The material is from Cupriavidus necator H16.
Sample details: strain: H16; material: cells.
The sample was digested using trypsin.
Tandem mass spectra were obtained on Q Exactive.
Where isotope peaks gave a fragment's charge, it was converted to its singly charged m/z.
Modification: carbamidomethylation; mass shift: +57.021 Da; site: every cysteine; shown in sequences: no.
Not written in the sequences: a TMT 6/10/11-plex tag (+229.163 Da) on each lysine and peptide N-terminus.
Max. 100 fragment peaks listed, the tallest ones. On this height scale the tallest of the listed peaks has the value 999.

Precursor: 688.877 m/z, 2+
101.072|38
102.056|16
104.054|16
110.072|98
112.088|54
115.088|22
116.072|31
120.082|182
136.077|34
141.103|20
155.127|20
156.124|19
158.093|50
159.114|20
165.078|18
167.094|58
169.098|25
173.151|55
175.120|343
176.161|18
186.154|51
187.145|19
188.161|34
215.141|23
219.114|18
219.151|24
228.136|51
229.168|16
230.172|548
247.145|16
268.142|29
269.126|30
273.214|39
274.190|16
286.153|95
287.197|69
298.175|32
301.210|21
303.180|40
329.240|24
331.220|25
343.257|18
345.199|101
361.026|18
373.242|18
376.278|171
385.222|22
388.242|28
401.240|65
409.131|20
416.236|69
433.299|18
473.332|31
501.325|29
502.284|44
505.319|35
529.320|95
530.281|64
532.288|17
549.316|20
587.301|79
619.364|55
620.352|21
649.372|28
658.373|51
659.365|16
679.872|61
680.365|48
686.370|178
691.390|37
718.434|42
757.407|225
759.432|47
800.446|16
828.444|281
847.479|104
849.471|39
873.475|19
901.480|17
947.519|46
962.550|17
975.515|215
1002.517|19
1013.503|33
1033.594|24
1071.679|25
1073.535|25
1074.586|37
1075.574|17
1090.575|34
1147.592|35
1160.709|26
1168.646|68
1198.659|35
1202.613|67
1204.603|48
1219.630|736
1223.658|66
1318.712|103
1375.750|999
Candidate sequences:
1. GNEGVAAFVQR: very strong
PTMs: only the fixed ones | Molecular formula: C57[13C]4H98N17[15N]O18 | Intensity explained: 44% | Bonds covered: 10 of 10 | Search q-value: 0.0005 | Protein: Phosphate-binding protein PstS (pstS, Q0K8Y8) | Neutral mass: 1375.739 Da
Matched peaks: 101.072 immonium Q, 102.056 immonium E, 112.088 immonium R-NH3, 120.082 immonium F, 158.093 y1-NH3, 175.120 y1, 228.136 int. GVA, 230.172 cleaved tag, 286.153 y2-NH3, 287.197 b1, 303.180 y2, 373.242 a2, 385.222 y3-NH3, 401.240 b2, 502.284 a3, 530.281 b3, 532.288 y4-NH3, 549.316 y4, 587.301 b4, 620.352 y5, 658.373 a5, 679.872 precursor-H2O 2+, 680.365 precursor-NH3 2+, 686.370 b5, 691.390 y6, 757.407 b6, 800.446 a7, 828.444 b7, 847.479 y8, 947.519 a8, 975.515 b8, 1073.535 y10-NH3, 1074.586 b9, 1090.575 y10